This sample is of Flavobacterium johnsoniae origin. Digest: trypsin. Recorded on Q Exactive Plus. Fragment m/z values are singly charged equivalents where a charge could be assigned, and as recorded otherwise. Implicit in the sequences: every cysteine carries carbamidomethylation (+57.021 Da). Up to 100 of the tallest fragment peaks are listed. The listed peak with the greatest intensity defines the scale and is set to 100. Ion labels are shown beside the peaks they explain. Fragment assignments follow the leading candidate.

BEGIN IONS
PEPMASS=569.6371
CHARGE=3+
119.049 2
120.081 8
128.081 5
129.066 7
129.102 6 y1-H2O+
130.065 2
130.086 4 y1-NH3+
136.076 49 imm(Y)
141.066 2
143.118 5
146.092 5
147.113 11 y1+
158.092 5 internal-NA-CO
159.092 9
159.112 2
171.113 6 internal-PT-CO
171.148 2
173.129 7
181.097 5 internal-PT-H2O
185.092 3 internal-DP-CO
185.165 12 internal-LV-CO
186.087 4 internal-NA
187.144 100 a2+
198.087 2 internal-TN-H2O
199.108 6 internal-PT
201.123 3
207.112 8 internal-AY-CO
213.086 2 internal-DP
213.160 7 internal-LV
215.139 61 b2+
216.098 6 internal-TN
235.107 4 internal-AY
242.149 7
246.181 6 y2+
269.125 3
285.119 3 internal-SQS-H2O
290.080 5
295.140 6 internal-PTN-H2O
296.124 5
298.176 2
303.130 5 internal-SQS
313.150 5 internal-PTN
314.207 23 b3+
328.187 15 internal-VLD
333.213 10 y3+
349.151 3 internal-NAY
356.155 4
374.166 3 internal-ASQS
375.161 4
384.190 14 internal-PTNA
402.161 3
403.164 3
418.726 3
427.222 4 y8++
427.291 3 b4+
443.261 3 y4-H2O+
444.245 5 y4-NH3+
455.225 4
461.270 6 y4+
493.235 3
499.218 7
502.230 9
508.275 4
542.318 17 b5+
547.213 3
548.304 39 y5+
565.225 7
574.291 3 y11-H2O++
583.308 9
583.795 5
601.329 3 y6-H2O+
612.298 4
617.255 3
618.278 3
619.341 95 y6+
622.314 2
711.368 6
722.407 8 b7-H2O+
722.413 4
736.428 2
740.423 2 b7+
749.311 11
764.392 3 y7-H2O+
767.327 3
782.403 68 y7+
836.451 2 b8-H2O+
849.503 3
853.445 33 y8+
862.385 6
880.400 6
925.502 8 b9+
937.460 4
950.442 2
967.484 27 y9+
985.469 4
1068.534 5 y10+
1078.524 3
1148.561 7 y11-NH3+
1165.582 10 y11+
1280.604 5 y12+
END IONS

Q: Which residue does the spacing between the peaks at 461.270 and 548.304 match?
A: The spacing of 87.034 matches serine (S), whose residue mass is 87.032.

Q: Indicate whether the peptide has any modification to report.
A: No, there is none to report.

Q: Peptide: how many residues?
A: Length: 16 residues.

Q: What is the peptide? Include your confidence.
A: TLVLDPTNAYASQSVK (very strong)

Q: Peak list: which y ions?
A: y1, y2, y3, y4, y5, y6, y7, y8, y9, y10, y11 and y12.

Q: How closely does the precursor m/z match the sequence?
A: The m/z should be 569.6368 in theory, so the error is +0.5 ppm.

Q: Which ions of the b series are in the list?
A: b2, b3, b4, b5, b7 and b9.